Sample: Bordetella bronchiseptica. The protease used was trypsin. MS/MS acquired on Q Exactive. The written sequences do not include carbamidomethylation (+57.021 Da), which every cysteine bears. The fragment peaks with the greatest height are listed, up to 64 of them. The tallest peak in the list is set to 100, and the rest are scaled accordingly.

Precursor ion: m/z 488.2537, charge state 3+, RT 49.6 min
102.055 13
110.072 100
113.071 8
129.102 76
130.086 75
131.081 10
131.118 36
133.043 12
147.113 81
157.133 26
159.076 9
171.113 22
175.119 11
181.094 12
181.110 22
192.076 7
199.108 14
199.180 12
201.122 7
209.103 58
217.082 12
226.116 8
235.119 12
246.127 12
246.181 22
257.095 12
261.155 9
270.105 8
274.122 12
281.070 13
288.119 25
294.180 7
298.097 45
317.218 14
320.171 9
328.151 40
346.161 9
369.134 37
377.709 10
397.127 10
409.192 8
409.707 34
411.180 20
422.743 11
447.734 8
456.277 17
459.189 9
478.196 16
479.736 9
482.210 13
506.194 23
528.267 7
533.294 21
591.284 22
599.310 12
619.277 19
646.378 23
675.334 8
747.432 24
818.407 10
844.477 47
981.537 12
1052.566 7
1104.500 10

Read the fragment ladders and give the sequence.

With a charge of 3+, the precursor at m/z 488.2537 amounts to 1461.739 Da as a neutral molecule.

y ions: C-terminus first, starting mass water plus a proton (19.018):
y1 147.113: +128.095 = K
y2 246.181: +99.068 = V
y3 317.218: +71.037 = A
y5 533.294: +216.076 = a gap that could be D + T, or E + S
y6 646.378: +113.084 = L/I
y7 747.432: +101.054 = T
y8 844.477: +97.045 = P
y9 981.537: +137.060 = H
y10 1052.566: +71.029 = A
Mass difference, last y ion to MH+: 410.18 = residues left unassigned

The b series is read from the N-terminus and starts from a proton (1.007):
b2 274.122: +273.115 = a gap that could be C(+57.02) + L/I, or S + W
b3 411.180: +137.058 = H
b5 619.277: +208.097 = a gap that could be A + H

Result: [273.115 Da]HAHPTL[216.076 Da]AVK, incomplete where a mass is shown. L = Leu or Ile.

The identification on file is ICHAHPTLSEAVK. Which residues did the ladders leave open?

Gap 273.115 -> IC[+57.0215] (273.115)
Gap 216.076 -> SE (216.075)
The whole peptide comes to 1461.740 Da, against 1461.739 measured.

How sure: high
Annotation: 102.055 -> E immonium | 110.072 -> H immonium | 129.102 -> y1-H2O+ | 130.086 -> y1-NH3+ | 133.043 -> C(cam) immonium | 147.113 -> y1+ | 246.127 -> a2+ | 246.181 -> y2+ | 274.122 -> b2+ | 288.119 -> int. SEA | 317.218 -> y3+ | 346.161 -> int. HAH | 369.134 -> int. CHA | 409.192 -> b7++ | 411.180 -> b3+ | 422.743 -> y8++ | 506.194 -> int. CHAH | 528.267 -> int. PTLSE | 533.294 -> y5+ | 591.284 -> a5+ | 619.277 -> b5+ | 646.378 -> y6+ | 675.334 -> y12++ | 747.432 -> y7+ | 844.477 -> y8+ | 981.537 -> y9+ | 1052.566 -> y10+